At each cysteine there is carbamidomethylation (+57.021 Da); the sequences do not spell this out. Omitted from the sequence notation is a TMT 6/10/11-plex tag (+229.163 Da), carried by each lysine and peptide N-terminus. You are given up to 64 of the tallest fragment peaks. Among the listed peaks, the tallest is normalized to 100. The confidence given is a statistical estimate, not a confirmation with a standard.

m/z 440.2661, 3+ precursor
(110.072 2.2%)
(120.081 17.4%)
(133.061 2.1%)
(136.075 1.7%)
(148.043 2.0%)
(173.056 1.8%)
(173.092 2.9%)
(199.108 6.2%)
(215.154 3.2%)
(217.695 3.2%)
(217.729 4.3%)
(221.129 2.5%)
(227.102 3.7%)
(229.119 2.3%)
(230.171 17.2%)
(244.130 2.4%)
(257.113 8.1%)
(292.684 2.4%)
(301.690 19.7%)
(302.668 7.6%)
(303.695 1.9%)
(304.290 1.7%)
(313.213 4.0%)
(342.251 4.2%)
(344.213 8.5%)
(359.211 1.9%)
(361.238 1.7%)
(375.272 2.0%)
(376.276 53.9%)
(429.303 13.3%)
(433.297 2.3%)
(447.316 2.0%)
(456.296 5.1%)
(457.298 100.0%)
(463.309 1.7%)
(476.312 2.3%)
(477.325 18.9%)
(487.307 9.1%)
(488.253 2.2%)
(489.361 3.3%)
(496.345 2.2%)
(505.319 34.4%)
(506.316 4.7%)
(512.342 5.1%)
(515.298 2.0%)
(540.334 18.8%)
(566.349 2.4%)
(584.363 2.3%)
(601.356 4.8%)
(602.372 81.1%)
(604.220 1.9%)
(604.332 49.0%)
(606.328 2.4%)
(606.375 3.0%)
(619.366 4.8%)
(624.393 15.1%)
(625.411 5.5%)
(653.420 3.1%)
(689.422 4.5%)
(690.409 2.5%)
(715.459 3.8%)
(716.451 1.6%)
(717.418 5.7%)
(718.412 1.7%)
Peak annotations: 376.276 = y1; 505.319 = y2; 602.372 = y3; 301.690 = y3 2+; 715.459 = y4; 344.213 = b2; 457.298 = b3; 604.332 = b4; 717.418 = b5; 487.307 = y2-H2O; 584.363 = y3-H2O; 292.684 = y3-H2O 2+; 540.334 = b4-CH4SO; 653.420 = b5-CH4SO; 429.303 = a3; 689.422 = a5; 199.108 = internal PE-CO; 227.102 = internal PE; 230.171 = cleaved tag
Best match: GGIM[Oxidation]LPEK
Estimated probability: 0.99
Formula: C53[13C]8H105N11[15N]2O16S
Intensity explained: 71%
Backbone bonds with an ion: 6 of 7
Protein's organism: Rattus norvegicus
Neutral mass: 1317.776 Da
Residues the ladder does not order: G1-G2

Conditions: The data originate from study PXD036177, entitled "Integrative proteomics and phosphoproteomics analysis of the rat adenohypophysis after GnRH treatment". Sample origin: Rattus norvegicus. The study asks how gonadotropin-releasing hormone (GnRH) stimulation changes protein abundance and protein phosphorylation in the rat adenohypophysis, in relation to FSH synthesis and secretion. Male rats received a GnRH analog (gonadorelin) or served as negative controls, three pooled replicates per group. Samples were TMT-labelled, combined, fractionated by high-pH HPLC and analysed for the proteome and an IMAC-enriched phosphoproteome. Experimental condition: material: adenohypophysis; multiplexed conditions: negative control and GnRH (gonadorelin) treated. Proteolysis was carried out with trypsin. MS/MS on Q Exactive HF, fragmentation by HCD.